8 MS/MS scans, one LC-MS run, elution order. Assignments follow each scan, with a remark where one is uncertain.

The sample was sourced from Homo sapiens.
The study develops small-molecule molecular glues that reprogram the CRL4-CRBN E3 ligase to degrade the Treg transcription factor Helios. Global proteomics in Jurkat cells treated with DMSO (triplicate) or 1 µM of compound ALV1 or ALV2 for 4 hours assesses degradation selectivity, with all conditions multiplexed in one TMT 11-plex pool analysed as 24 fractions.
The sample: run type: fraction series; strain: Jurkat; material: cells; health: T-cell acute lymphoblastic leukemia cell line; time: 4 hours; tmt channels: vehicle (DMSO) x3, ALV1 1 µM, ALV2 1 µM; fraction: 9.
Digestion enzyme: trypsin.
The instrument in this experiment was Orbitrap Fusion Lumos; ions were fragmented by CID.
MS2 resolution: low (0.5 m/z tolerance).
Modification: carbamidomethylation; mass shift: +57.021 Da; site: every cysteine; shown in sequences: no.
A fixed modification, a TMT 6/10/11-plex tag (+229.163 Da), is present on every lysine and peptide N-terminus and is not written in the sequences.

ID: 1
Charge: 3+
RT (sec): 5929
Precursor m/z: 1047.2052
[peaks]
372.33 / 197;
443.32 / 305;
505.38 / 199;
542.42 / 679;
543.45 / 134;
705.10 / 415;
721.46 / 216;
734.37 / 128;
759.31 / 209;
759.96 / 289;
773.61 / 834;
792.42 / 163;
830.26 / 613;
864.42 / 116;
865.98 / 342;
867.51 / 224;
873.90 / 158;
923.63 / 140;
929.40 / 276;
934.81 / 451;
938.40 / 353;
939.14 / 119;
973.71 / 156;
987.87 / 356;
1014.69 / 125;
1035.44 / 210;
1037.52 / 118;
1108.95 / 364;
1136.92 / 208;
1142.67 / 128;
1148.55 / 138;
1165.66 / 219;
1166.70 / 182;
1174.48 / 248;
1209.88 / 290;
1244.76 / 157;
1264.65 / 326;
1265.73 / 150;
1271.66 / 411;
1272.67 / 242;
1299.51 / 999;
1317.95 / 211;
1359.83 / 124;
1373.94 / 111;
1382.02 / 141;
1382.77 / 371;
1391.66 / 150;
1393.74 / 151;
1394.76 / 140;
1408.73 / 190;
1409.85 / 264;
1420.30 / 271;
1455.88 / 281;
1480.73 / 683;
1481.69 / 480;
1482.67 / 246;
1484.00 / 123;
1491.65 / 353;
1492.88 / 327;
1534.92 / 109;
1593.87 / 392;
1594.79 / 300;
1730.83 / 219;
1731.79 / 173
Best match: AAAVPVEFQEHHLSEVQNMASEEK selected as M+1 [highly likely, 90%]; alternatively AAAVPVEFQ(+0.98)EHHLSEVQNMASEEK [less likely, 5%]
The extra dalton could be deamidation or an isotope peak.
Modifications: only the fixed ones
Source protein: Isocitrate dehydrogenase [NAD] subunit beta, mitochondrial (IDH3B, O43837)
Protein positions: 73-96
Species: Homo sapiens
Matched peaks, assuming the first: 1299.51 = y20++ | 773.61 = b12++ | 1480.73 = y11+ | 542.42 = b4+ | 830.26 = b13++ | 1481.69 = y11+ M+1 | 934.81 = y14++ | 705.10 = b11++ | 1271.66 = b10+ | 1593.87 = y12+ | 1108.95 = b18++ | 987.87 = b16++ | 938.40 = b15++ | 865.98 = y13++ | 1264.65 = y9+ | 443.32 = b3+ | 1594.79 = y12+ M+1 | 1209.88 = b20++ | 1174.48 = b19++ | 1272.67 = b10+ M+1 | 867.51 = b7+ | 1165.66 = y8+ | 1730.83 = y13+ | 721.46 = y4+ | 1317.95 = b22++ | 1136.92 = y17++ | 505.38 = y2+ | 372.33 = b2+ | 1408.73 = b11+ | 1166.70 = y8+ M+1 | 1731.79 = y13+ M+1 | 792.42 = y5+ | 873.90 = b14++ | 1393.74 = y10+ | 1265.73 = y9+ M+1 | 1391.66 = b11-NH3+ | 1382.02 = b23++ | 923.63 = y6+ | 1394.76 = y10+ M+1 | 1148.55 = y8-NH3+ | 543.45 = b4+ M+1 | 1142.67 = b9+ | 1014.69 = b8+ | 1037.52 = y7+

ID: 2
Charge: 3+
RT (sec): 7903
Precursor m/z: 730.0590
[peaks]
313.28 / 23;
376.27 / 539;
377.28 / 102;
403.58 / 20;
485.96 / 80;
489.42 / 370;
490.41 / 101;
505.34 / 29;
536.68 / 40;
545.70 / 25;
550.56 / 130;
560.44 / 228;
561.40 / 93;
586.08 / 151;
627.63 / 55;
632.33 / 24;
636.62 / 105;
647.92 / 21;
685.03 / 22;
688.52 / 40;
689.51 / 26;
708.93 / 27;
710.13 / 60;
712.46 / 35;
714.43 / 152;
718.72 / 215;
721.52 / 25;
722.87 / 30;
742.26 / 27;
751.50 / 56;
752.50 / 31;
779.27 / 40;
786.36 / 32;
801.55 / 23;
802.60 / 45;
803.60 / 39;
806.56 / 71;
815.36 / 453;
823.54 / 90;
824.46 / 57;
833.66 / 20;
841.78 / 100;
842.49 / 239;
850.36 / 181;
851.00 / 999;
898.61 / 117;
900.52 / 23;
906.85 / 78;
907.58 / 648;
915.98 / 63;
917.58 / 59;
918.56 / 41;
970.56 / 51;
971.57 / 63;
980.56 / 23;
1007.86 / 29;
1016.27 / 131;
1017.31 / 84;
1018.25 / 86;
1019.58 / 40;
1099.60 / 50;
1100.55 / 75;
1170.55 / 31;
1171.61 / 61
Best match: GPD(-18.01)GLTAFEATDNQAIK [about even, 45%]; alternatively GPDGLT(-18.01)AFEATDNQAIK [less likely, 35%]
Too few site-determining ions to place the modification firmly.
Matched peaks, assuming the first: 376.27 = y1+ | 815.36 = b14++ | 489.42 = y2+ | 560.44 = y3+ | 718.72 = y11++ | 850.36 = b15++ | 586.08 = b10++ | 550.56 = b9++ | 636.62 = b11++ | 377.28 = y1+ M+1 | 490.41 = y2+ M+1 | 561.40 = y3+ M+1 | 823.54 = b7+ | 485.96 = b8++ | 917.58 = y6+ | 824.46 = b7+ M+1 | 970.56 = b8+ | 1099.60 = b9+ | 802.60 = y5+ | 918.56 = y6+ M+1 | 688.52 = y4+ | 1170.55 = b10+ | 900.52 = y6-NH3+

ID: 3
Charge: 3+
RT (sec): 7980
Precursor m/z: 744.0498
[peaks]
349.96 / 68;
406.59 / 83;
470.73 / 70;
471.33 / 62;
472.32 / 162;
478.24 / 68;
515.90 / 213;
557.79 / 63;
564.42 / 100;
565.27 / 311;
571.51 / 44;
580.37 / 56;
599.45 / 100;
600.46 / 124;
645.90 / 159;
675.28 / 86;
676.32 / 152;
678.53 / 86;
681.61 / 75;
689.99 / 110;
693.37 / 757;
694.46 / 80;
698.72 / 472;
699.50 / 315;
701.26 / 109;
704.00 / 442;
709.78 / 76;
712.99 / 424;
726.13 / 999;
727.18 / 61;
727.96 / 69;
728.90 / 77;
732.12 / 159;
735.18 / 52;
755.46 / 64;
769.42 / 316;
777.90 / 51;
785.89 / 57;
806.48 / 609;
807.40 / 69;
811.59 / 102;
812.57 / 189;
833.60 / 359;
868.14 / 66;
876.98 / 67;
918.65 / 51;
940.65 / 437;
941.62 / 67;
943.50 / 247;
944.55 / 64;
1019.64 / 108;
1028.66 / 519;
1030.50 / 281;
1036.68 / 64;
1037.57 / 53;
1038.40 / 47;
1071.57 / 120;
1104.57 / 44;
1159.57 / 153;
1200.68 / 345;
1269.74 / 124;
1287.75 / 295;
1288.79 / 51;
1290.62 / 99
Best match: LQQ(+0.98)VLQMESHIQSTSDR [more likely than not, 65%]; alternatively LQ(+0.98)QVLQMESHIQSTSDR [less likely, 20%]; alternatively LQQVLQ(+0.98)MESHIQSTSDR [less likely, 5%]
Too few site-determining ions to place the modification firmly.
Source protein: Importin subunit beta-1 (KPNB1, Q14974)
Protein positions: 558-574
Species: Homo sapiens
Matched peaks, assuming the first: 693.37 = y6+ | 806.48 = y7+ | 1028.66 = b16++ | 704.00 = b10-H2O++ | 940.65 = b6+ | 712.99 = b10++ | 833.60 = b12++ | 1200.68 = b8+ | 769.42 = b11++ | 565.27 = y5+ | 1287.75 = b9+ | 1030.50 = y9+ | 943.50 = y8+ | 515.90 = y9++ | 812.57 = b5+ | 472.32 = y8++ | 645.90 = y11++ | 1159.57 = y10+ | 676.32 = y6-NH3+ | 600.46 = b3+ | 1269.74 = b9-H2O+ | 1071.57 = b7+ | 1019.64 = b16-H2O++ | 1290.62 = y11+ | 675.28 = y6-H2O+ | 694.46 = y6+ M+1 | 709.78 = y12++ | 807.40 = y7+ M+1 | 478.24 = y4+ | 876.98 = b13++ | 941.62 = b6+ M+1 | 868.14 = b13-H2O++ | 471.33 = b2+ | 580.37 = y10++ | 918.65 = b14-H2O++ | 1288.79 = b9+ M+1 | 571.51 = y10-H2O++

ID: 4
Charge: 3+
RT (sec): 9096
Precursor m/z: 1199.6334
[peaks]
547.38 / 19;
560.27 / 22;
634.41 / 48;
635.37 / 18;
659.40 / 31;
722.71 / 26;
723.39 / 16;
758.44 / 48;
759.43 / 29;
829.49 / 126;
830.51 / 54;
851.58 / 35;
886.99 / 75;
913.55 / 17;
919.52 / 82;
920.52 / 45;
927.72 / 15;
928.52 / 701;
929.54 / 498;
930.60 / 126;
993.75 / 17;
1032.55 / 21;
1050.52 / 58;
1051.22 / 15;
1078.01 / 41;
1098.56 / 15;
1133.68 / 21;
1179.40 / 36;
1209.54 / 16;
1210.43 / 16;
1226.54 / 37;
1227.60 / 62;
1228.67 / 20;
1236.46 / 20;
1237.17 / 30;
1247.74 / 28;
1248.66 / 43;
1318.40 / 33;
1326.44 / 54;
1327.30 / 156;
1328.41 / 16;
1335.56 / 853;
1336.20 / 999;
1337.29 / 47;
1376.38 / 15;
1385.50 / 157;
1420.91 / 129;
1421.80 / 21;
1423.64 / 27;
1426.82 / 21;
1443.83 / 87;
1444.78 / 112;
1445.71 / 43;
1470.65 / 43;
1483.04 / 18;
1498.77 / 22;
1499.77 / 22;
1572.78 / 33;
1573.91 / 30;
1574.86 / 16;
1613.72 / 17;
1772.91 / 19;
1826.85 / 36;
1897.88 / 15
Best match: SNEVVAVPTNGTVNNVAQEPVN(+0.98)TLGDISGNK [about even, 60%]; alternatively SNEVVAVPTN(+0.98)GTVNNVAQEPVNTLGDISGNK [less likely, 20%]; alternatively SNEVVAVPTNGTVNNVAQ(+0.98)EPVNTLGDISGNK [less likely, 5%]
Too few site-determining ions to place the modification firmly.
Source protein: Protein PRRC2C (PRRC2C, Q9Y520)
Protein positions: 1449-1479
Species: Homo sapiens
Matched peaks, assuming the first: 1335.56 = y24++ | 928.52 = b7+ | 929.54 = b7+ M+1 | 829.49 = b6+ | 1444.78 = y12+ | 919.52 = y7+ | 886.99 = y15++ | 1050.52 = y18++ | 830.51 = b6+ M+1 | 634.41 = y4+ | 758.44 = b5+ | 920.52 = y7+ M+1 | 1445.71 = y12+ M+1 | 1248.66 = y10+ | 1179.40 = y21++ | 851.58 = y14++ | 659.40 = b4+ | 759.43 = b5+ M+1 | 560.27 = b3+ | 1426.82 = y12-H2O+ | 1032.55 = y8+ | 1133.68 = y9+ | 1772.91 = y15+ | 547.38 = y3+ | 635.37 = y4+ M+1

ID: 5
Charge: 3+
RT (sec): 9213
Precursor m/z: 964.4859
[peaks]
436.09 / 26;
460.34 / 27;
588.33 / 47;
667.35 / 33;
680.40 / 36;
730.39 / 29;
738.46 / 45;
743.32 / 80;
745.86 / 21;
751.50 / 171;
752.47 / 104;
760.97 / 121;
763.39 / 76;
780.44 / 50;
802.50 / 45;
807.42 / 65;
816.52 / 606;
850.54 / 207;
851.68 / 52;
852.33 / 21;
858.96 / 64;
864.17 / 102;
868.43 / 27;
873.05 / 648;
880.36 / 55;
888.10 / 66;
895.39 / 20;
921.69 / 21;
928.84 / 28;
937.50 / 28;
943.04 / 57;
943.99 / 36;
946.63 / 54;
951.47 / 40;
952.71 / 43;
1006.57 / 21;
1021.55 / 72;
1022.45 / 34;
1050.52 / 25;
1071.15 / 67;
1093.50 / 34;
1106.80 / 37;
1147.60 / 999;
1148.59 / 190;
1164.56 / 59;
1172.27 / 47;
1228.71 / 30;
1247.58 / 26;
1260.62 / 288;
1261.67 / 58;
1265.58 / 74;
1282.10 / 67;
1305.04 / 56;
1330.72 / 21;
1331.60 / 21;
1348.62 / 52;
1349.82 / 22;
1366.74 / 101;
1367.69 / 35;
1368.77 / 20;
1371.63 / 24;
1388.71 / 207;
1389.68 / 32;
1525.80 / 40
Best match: VMQYVN(+0.98)GAATTHQLPVAEAMLTCR [highly likely, 95%]
Modifications: deamidation on N6
Source protein: Phosphofurin acidic cluster sorting protein 1 (PACS1, Q6VY07)
Protein positions: 710-733
Species: Homo sapiens
Matched peaks: 1147.60 = y10+ | 873.05 = b14++ | 816.52 = b13++ | 1260.62 = y11+ | 1388.71 = y12+ | 850.54 = b5+ | 1148.59 = y10+ M+1 | 751.50 = b4+ or y6+ | 864.17 = b14-H2O++ | 1366.74 = b11+ | 743.32 = b12-H2O++ | 1265.58 = b10+ | 1021.55 = y19++ | 1282.10 = y23++ | 1164.56 = b9+ | 1261.67 = y11+ M+1 | 880.36 = y7+ | 851.68 = b5+ M+1 | 1348.62 = b11-H2O+ | 1172.27 = b20++ | 588.33 = b3+ | 951.47 = y8+ | 1525.80 = y13+ | 1106.80 = b19++ | 680.40 = y5+ | 1367.69 = b11+ M+1 | 1093.50 = b8+ | 1389.68 = y12+ M+1 | 1228.71 = b21++ | 460.34 = b2+ | 1247.58 = b10-H2O+ | 436.09 = y3+ | 1050.52 = y9+ | 1349.82 = b11-H2O+ M+1 | 921.69 = b15++ | 1006.57 = b17++

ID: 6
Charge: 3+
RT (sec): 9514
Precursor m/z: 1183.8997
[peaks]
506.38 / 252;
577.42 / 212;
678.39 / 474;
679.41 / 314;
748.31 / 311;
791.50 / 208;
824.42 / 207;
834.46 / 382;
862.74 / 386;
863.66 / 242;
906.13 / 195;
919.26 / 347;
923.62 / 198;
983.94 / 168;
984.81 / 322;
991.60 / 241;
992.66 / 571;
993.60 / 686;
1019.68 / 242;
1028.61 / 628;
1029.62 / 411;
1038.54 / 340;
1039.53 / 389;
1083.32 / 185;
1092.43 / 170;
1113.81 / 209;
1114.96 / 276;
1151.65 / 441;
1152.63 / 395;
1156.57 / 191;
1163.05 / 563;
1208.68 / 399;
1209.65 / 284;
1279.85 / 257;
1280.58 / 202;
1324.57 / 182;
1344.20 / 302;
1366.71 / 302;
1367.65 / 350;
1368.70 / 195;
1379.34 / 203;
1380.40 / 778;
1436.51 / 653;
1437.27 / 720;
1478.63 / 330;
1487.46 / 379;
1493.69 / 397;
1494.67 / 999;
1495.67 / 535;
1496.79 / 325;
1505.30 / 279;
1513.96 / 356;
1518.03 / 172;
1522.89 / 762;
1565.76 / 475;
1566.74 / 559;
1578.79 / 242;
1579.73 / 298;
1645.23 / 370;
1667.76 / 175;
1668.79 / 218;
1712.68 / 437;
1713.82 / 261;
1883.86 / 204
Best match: LHSQEVDLGSAQ(+0.98)GDGLM(+15.99)AGNDSEEALTALMSR selected as M+1 [more likely than not, 65%]; alternatively LHSQ(+0.98)EVDLGSAQGDGLM(+15.99)AGNDSEEALTALMSR selected as M+1 [less likely, 15%]; alternatively LHSQEVDLGSAQGDGLM(+15.99)AGN(+0.98)DSEEALTALMSR selected as M+1 [less likely, 10%]
Source protein: Actin-related protein 8 (ACTR8, Q9H981)
Protein positions: 466-497
Species: Homo sapiens
Matched peaks, assuming the first: 1436.51 = b26++ or y13+ | 1028.61 = b18++ | 678.39 = y6+ | 1151.65 = b8+ | 1208.68 = b9+ | 1493.69 = y14+ | 1152.63 = b8+ M+1 | 834.46 = b14++ | 1038.54 = b7+ | 748.31 = b12++ | 1344.20 = b24++ | 1366.71 = b11+ | 1209.65 = b9+ M+1 | 1279.85 = b23++ | 506.38 = y4+ | 1578.79 = b29++ | 1019.68 = b18-H2O++ | 991.60 = y9+ | 1668.79 = b14+ M+1 | 577.42 = y5+ | 1113.81 = b20++ | 791.50 = y7+ | 824.42 = b5+ | 923.62 = b6+ | 1667.76 = b14+ | 1092.43 = y21++ | 983.94 = b17-H2O++

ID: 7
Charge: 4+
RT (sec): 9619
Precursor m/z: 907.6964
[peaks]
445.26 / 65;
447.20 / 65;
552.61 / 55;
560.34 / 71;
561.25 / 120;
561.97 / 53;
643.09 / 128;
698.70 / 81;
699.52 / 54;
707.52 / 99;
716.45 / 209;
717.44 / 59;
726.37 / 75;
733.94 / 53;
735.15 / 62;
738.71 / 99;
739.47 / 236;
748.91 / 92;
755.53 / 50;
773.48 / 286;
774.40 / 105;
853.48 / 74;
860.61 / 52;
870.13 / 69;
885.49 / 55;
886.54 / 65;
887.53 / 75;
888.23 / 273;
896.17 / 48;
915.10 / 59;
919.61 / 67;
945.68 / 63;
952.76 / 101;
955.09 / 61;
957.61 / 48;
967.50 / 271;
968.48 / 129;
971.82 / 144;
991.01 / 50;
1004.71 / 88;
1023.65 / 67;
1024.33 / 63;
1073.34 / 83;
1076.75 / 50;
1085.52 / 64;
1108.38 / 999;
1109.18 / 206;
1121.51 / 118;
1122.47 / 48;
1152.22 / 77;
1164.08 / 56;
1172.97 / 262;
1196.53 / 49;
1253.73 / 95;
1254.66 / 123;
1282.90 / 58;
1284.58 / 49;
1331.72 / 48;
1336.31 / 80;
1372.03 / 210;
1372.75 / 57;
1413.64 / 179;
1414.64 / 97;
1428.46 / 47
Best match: CFSIDN(+0.98)PGYEPEVVAVHPGGDTVAIGGVDGNVR [about even, 60%]
Matched peaks: 1108.38 = y23++ | 773.48 = y8+ | 888.23 = y27+++ | 967.50 = b6+ | 1172.97 = y24++ | 739.47 = y23+++ | 1372.03 = b24++ | 716.45 = y7+ | 1413.64 = b10+ | 968.48 = b6+ M+1 | 1121.51 = b8+ or b18++ | 774.40 = y8+ M+1 | 707.52 = b10++ | 1414.64 = b10+ M+1 | 1004.71 = b16++ | 1073.34 = b17++ | 1336.31 = b23++ | 560.34 = y5+ | 886.54 = y9+ | 445.26 = y4+ | 945.68 = y20++ | 717.44 = y7+ M+1 | 1282.90 = y26++ | 860.61 = y18++ | 755.53 = y8-H2O+ | 1284.58 = b9+ | 896.17 = y19++ | 957.61 = y10+ | 1428.46 = b25++

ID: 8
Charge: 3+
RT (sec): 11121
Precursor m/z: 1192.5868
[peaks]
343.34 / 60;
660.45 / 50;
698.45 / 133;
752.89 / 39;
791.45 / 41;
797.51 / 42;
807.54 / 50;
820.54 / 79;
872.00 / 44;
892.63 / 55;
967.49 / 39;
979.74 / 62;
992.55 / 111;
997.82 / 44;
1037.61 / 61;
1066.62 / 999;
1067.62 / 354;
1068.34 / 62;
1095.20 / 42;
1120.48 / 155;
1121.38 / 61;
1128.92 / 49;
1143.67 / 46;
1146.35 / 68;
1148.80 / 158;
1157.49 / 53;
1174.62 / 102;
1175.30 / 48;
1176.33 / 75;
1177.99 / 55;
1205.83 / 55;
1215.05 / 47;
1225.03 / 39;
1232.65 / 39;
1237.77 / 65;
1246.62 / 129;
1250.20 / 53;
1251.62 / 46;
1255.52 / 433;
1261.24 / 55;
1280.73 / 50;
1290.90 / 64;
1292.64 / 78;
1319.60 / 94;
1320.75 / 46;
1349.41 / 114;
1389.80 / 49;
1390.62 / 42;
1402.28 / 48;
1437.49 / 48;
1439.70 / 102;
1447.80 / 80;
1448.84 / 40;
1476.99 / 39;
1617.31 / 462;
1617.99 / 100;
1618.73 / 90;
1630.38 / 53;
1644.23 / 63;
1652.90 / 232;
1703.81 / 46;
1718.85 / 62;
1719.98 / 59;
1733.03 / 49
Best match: LAMDFGGAGAAQQGLTDSCQ(+0.98)SGGVPTAVQNLAPR [about even, 50%]; alternatively LAMDFGGAGAAQQ(+0.98)GLTDSCQSGGVPTAVQNLAPR [less likely, 5%]; alternatively LAMDFGGAGAAQ(+0.98)QGLTDSCQSGGVPTAVQNLAPR [less likely, 5%]
Too few site-determining ions to place the modification firmly.
Matched peaks, assuming the first: 1066.62 = y10+ | 1617.31 = y33++ or b31++ | 1255.52 = b24++ | 1067.62 = y10+ M+1 | 1652.90 = b32++ | 1148.80 = y11-NH3+ or b21++ | 1120.48 = b10+ | 698.45 = y6+ | 1246.62 = b24-H2O++ | 992.55 = b8+ | 1174.62 = b11-NH3+ | 1439.70 = b28++ | 1319.60 = b12+ | 1447.80 = b13+ | 1292.64 = y26++ | 1718.85 = b16+ | 1121.38 = b10+ M+1 | 1719.98 = b16+ M+1 | 660.45 = b4+ | 807.54 = b5+ | 1320.75 = b12+ M+1 | 872.00 = y17++ | 797.51 = y7+ | 1448.84 = b13+ M+1